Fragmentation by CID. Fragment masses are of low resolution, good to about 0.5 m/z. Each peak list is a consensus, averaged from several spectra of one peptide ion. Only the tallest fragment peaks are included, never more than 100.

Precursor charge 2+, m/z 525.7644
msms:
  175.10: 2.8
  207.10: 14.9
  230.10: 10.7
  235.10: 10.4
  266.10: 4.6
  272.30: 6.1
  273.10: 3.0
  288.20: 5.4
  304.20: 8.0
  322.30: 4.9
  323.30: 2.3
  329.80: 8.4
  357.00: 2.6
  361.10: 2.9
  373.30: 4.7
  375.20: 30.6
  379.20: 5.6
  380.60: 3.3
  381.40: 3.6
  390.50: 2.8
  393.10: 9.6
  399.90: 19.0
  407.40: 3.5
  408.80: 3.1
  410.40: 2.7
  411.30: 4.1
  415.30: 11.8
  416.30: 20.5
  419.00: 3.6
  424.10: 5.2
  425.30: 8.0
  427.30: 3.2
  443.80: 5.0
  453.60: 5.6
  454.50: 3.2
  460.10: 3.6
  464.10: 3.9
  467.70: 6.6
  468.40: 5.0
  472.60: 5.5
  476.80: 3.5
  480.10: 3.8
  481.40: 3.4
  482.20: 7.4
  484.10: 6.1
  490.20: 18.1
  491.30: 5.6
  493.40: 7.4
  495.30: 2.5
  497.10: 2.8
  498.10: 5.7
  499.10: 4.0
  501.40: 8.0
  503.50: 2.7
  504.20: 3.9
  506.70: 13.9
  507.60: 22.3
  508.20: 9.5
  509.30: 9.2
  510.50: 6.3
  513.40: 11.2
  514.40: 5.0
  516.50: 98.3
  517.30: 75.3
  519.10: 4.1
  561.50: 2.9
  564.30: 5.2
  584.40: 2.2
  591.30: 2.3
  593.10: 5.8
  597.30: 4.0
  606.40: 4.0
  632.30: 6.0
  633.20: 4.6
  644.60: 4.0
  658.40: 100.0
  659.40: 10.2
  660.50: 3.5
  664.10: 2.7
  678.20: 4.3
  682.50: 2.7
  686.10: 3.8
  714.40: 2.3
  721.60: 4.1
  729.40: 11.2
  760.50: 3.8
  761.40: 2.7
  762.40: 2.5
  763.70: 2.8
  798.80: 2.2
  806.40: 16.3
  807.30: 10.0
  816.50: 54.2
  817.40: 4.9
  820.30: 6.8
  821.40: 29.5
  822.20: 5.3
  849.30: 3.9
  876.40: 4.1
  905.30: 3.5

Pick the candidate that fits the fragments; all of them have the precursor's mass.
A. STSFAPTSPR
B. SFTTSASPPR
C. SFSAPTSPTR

C; SFSAPTSPTR.

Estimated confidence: firm, 99%
Marked peaks: 175.10 (y1 +R) | 373.30 (y3 +PT) | 658.40 (y6 +PTS) | 329.80 (y6++) | 729.40 (y7 +A) | 816.50 (y8 +S) | 235.10 (b2 +SF) | 393.10 (b4 +SA) | 490.20 (b5 +P) | 591.30 (b6 +T) | 876.40 (b9 +SPT) | 399.90 (y8-H2O++) | 304.20 (b3-H2O) | 375.20 (b4-H2O) | 207.10 (a2) | 516.50 (prec-H2O++) | 491.30 (b5 13C) | 659.40 (y6 13C) | 817.40 (y8 13C)